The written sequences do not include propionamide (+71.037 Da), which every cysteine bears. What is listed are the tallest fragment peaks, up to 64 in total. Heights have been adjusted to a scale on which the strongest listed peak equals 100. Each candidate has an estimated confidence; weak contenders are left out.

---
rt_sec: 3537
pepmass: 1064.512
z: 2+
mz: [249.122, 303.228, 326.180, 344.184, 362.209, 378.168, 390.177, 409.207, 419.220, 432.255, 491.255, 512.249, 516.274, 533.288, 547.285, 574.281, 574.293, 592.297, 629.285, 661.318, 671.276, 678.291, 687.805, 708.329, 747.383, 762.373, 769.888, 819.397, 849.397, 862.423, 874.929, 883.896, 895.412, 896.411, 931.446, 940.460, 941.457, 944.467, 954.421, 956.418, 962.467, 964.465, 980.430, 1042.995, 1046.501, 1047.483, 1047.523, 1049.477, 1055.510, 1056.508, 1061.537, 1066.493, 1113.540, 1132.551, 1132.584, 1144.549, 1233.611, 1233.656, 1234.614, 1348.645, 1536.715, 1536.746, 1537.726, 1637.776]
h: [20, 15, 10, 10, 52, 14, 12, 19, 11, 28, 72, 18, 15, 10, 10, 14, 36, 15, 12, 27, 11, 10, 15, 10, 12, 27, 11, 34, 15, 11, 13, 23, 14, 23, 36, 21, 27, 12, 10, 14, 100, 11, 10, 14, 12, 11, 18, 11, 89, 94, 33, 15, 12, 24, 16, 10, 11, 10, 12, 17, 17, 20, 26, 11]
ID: TFLETSTDTAVTNEWEKR, almost certain, 99%
Elemental formula: C92H142N24O34 | Organism: Homo sapiens | Order taken from the database: T1-F2, S6-T7, T12-N13, E14-W15, E16-R18
Identified fragments: b2 = 249.122; internal-LET = 344.184; b3 = 362.209; y3 = 432.255; b4 = 491.255; b5-H2O = 574.293; b5 = 592.297; b6-H2O = 661.318; y5 = 747.383; b7-H2O = 762.373; y14²⁺ = 819.397; y15²⁺ = 883.896; b8 = 895.412; y16-H2O²⁺ = 931.446; y16²⁺ = 940.460; y7-H2O = 944.467; y7 = 962.467; b10-H2O = 1049.477; precursor-H2O²⁺ = 1055.510; y8 = 1061.537; y9 = 1132.584; y10 = 1233.611; y10 iso1 = 1234.614; y11 = 1348.645; y13 = 1536.715; y13 iso1 = 1537.726; y14 = 1637.776

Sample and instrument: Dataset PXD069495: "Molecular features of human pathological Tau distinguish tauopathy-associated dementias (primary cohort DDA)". Species: Homo sapiens. Recorded for this sample: material: cerebral cortex; clinical group: Alzheimer disease; extract: sarkosyl-insoluble fraction. Enzyme: trypsin. Instrument of acquisition: timsTOF Pro.